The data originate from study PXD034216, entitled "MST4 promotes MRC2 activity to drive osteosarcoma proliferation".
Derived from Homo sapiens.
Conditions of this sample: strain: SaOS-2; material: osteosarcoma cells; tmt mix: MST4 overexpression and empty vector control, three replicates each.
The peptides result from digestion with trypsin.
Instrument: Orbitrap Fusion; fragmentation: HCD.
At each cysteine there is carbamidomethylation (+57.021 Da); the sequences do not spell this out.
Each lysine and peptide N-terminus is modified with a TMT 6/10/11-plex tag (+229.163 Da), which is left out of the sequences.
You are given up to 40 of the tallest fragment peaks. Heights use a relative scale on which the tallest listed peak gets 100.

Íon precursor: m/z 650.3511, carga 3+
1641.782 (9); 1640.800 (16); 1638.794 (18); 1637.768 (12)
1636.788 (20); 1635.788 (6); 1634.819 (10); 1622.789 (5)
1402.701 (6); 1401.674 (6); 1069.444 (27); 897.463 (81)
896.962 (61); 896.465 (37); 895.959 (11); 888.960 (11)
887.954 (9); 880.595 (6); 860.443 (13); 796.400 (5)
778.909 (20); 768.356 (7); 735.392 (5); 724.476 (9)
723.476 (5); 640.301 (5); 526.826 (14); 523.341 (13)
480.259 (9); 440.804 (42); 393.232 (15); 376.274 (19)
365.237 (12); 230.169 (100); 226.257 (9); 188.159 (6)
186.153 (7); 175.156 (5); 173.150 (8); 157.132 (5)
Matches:
* YSCQEGDKFK (0.99)
Modified residues: only the fixed ones
Backbone bonds with an ion: 8 of 9
Precursor neutral mass: 1948.031 Da
Order not fixed by the main ion series: G6-D7
Peaks accounted for:
1641.782 (9) "?"; 1640.800 (16) "?"; 1638.794 (18) "?"; 1637.768 (12) "?"
1636.788 (20) "?"; 1635.788 (6) "?"; 1634.819 (10) "?"; 1622.789 (5) "?"
1402.701 (6) "?"; 1401.674 (6) "?"; 1069.444 (27) "b7"; 897.463 (81) "?"
896.962 (61) "?"; 896.465 (37) "?"; 895.959 (11) "?"; 888.960 (11) "?"
887.954 (9) "?"; 880.595 (6) "y3"; 860.443 (13) "?"; 796.400 (5) "?"
778.909 (20) "y9^2"; 768.356 (7) "b4"; 735.392 (5) "y8^2"; 724.476 (9) "?"
723.476 (5) "?"; 640.301 (5) "b3"; 526.826 (14) "y5^2"; 523.341 (13) "y2"
480.259 (9) "b2"; 440.804 (42) "y3^2"; 393.232 (15) "b1"; 376.274 (19) "y1"
365.237 (12) "a1"; 230.169 (100) "whole tag"; 226.257 (9) "?"; 188.159 (6) "?"
186.153 (7) "?"; 175.156 (5) "?"; 173.150 (8) "?"; 157.132 (5) "?"